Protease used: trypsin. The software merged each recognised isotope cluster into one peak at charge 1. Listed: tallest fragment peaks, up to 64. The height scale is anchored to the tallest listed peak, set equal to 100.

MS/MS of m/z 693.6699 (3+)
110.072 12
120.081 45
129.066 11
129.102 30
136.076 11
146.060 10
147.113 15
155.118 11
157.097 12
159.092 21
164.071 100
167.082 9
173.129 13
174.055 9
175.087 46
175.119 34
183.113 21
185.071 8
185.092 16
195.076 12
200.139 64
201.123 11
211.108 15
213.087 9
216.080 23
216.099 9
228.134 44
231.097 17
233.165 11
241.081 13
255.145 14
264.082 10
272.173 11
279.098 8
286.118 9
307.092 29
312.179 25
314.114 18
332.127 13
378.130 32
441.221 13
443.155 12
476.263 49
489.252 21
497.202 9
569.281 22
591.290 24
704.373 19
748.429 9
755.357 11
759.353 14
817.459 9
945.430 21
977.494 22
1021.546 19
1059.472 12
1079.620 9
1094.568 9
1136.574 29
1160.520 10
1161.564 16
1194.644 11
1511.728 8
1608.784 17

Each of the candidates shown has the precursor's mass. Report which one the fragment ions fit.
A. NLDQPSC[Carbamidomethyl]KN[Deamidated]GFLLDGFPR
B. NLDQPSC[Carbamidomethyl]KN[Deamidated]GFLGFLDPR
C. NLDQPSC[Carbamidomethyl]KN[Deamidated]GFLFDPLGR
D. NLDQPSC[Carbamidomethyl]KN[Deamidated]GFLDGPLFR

Answer: A, NLDQPSC[Carbamidomethyl]KN[Deamidated]GFLLDGFPR.

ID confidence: near certain
Peaks accounted for: 120.081 is Imm-F; 175.119 is y1; 200.139 is a2; 211.108 is b2-NH3; 228.134 is b2; 255.145 is y2-NH3; 272.173 is y2; 476.263 is y4; 591.290 is y5; 704.373 is y6; 817.459 is y7; 1021.546 is y9; 1136.574 is y10; 1511.728 is y13; 1608.784 is y14